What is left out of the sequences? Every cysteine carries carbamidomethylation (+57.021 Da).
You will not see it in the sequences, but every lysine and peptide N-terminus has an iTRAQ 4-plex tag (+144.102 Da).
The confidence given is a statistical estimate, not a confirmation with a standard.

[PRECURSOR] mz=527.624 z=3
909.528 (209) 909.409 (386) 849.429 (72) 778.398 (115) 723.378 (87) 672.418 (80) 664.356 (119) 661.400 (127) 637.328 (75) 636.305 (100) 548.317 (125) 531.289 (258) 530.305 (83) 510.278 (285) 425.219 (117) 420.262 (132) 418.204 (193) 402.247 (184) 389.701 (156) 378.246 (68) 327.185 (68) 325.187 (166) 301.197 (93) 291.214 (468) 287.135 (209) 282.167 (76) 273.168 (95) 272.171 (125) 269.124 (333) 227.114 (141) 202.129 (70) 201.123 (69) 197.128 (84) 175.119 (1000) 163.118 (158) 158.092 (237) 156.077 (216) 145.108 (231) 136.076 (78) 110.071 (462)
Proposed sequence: HVEPGNAAIQEK
Probability: 99%
Formula: C63[13C]6H113N19[15N]2O21
Bonds covered: 9 of 11
From protein: Hydroxyacylglutathione hydrolase, mitochondrial (Hagh, Q99KB8)
Residues: 234-245
Taxon: Mus musculus
Observed mass: 1579.850 Da
Residues the ladder does not order: V2-E3, P4-G5
Explained peaks: 110.07 imm(H) | 145.11 tag ion | 269.12 internal PGN | 282.17 b1 | 291.21 y1 | 389.70 b6^2 | 402.25 y6^2 | 420.26 y2 | 425.22 b7^2 | 510.28 b3 | 530.31 y3-H2O | 531.29 y3-NH3 | 548.32 y3 | 637.33 b11-NH3^2 | 661.40 y4 | 664.36 b5 | 778.40 b6 | 849.43 b7

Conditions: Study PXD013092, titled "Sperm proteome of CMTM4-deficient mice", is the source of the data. Organism: Mus musculus. Protein digestion was performed with trypsin. Spectrometer: Q Exactive.